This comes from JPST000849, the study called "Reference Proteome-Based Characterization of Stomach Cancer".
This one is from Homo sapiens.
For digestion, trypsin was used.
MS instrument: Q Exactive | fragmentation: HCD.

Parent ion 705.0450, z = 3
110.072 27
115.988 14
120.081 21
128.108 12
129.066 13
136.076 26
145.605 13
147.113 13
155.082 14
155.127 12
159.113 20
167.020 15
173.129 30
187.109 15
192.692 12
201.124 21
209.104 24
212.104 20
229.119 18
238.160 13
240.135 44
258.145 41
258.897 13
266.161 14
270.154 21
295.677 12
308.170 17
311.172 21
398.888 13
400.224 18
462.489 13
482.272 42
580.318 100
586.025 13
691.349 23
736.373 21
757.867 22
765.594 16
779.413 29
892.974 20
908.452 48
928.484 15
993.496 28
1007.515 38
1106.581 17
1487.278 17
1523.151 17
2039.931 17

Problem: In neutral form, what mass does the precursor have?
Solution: Neutral mass: 2112.113 Da; formula: (m/z − 1.00728) × 3.

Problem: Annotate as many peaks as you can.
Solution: 155.127: y1+; 270.154: y2+; 580.318: y5+; 779.413: y7+; 908.452: y8+; 1007.515: y9+; 892.974: y17++; 928.484: y18++; 258.145: b3+; 400.224: b5+; 993.496: b11+; 1106.581: b12+; 691.349: y6-NH3+; 240.135: b3-H2O+; 311.172: b4-H2O+; 173.129: SL-CO internal; 201.124: SL internal; 209.104: AH internal; 212.104: PN internal; 229.119: VE internal; 308.170: VAH internal; 110.072: Imm-H

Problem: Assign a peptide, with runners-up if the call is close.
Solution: GSLAAVAHAQSLVEAQPNVDK[Label:13C(6)15N(2)]
Certainty: high
Lower-ranked matches: none

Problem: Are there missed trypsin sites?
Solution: No missed cleavages.

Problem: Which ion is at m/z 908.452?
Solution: Identity of m/z 908.452: y8+ - the last 8 residues (EAQPNVDK), charge 1+.

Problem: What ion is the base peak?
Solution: The peak at m/z 580.318 is y5+: the last 5 residues (PNVDK), charge 1+.

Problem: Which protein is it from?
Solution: 2-oxoglutarate dehydrogenase complex component E1 (OGDH, Q02218), residues 102 to 122.